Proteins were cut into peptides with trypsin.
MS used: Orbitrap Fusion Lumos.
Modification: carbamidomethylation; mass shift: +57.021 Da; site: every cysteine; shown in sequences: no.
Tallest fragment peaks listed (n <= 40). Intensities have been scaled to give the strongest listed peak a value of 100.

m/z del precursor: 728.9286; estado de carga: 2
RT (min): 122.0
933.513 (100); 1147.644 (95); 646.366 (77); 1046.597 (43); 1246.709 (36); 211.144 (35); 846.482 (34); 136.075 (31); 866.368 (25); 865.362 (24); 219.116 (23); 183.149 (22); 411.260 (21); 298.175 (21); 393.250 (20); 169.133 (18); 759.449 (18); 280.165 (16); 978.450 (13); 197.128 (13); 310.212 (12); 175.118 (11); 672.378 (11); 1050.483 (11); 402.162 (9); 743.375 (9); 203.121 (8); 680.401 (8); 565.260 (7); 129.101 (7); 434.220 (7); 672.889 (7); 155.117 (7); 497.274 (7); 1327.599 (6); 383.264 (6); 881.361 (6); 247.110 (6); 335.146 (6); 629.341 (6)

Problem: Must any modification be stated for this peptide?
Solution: No.

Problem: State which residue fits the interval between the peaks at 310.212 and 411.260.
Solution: Difference 101.048, in line with threonine (T) (residue mass 101.048).

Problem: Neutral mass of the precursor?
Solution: 1455.843 Da, where the mass equals 2 times (m/z − 1.00728).

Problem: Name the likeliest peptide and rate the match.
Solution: LPVTLSSIPVFQR
Certainty: 0.99
Next best: nothing close

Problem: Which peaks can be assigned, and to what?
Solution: 933.513 y8+, 1147.644 y10+, 646.366 y5+, 1046.597 y9+, 1246.709 y11+, 211.144 b2+, 846.482 y7+, 183.149 a2+, 411.260 b4+, 298.175 int. PVT, 393.250 b4-H2O+, 169.133 int. PV-CO, 759.449 y6+, 280.165 int. PVT-H2O, 197.128 int. PV, 310.212 b3+, 175.118 y1+, 680.401 b7-H2O+, 383.264 a4+, 629.341 y5-NH3+